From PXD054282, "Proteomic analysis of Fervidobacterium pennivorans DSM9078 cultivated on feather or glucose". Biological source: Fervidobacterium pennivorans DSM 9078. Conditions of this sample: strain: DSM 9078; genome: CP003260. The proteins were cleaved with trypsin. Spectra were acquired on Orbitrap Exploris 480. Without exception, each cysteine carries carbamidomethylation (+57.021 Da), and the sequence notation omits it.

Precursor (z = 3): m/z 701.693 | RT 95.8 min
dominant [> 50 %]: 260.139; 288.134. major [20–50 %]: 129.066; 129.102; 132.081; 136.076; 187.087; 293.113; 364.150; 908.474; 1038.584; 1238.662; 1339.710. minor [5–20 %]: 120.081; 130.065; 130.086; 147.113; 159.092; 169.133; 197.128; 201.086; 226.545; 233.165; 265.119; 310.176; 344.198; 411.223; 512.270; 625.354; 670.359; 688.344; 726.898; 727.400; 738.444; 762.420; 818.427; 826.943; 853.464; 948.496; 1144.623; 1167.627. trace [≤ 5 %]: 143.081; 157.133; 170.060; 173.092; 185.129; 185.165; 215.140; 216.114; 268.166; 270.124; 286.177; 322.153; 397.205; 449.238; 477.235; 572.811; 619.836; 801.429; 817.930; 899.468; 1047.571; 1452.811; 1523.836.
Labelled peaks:
mz,ion
129.102,y1-H2O+
130.086,y1-NH3+
136.076,Y immonium
147.113,y1+
157.133,int. AL-CO
159.092,W immonium
173.092,int. TA
185.129,int. AL
197.128,int. LT-H2O
201.086,int. EA
215.140,int. LT
260.139,a2+
265.119,int. TY
268.166,int. ALT-H2O
270.124,b2-H2O+
286.177,int. ALT
288.134,b2+
293.113,int. YE
310.176,y2+
364.150,int. YEA
411.223,y3+
477.235,int. YEAL
512.270,y4+
619.836,y11++
625.354,y5+
670.359,y12++
726.898,y13++
727.400,y13++ 13C
738.444,y6+
762.420,y14++
817.930,y15-H2O++
818.427,y15-NH3++
826.943,y15++
853.464,y7+
899.468,y16-H2O++
908.474,y16++
1038.584,y9+
1167.627,y10+
1238.662,y11+
1339.710,y12+
1452.811,y13+
1523.836,y14+
Leading candidate: TWYEALTAEGKDLLTTYK, 0.99
Mods: none; Calculated monoisotopic mass: 2102.0572 Da; Matched intensity: 72%; Source protein: PpiC domain-containing protein (Ferpe_1476, H9UDF2); Location: 341-358; Protein's organism: Fervidobacterium pennivorans; Order taken from the database: T1-W2, G10-K11